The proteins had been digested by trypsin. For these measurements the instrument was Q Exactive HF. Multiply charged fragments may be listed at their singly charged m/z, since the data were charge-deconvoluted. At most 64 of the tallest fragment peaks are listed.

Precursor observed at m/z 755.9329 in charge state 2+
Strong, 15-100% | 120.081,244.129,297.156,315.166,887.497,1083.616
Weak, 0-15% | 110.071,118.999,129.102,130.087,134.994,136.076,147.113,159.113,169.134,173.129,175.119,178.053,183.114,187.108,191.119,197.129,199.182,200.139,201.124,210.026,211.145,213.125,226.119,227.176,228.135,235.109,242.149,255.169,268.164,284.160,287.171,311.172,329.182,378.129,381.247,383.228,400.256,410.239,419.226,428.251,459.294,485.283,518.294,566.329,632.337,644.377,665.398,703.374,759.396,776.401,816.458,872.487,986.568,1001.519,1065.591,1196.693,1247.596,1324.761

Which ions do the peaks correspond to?
147.113  y(1)+
419.226  y(4)+
518.294  y(5)+
632.337  y(6)+
703.374  y(7)+
816.458  y(8)+
887.497  y(9)+
986.568  y(10)+
1083.616  y(11)+
1196.693  y(12)+
1324.761  y(14)+
187.108  b(2)+
244.129  b(3)+
315.166  b(4)+
428.251  b(5)+
129.102  y(1)-H2O+
130.087  y(1)-NH3+
226.119  b(3)-H2O+
297.156  b(4)-H2O+
410.239  b(5)-H2O+
159.113  a(2)+
287.171  a(4)+
400.256  a(5)+
169.134  int(PV-CO)
173.129  int(VT-CO)
183.114  int(VT-H2O)
197.129  int(PV)
201.124  int(VT)
211.145  int(LP)
228.135  int(VGA)
242.149  int(GAL)
268.164  int(PVA)
381.247  int(ALPV)
566.329  int(PVALAN)

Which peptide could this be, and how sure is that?
SVGALPVALANVTGNK, probability 99%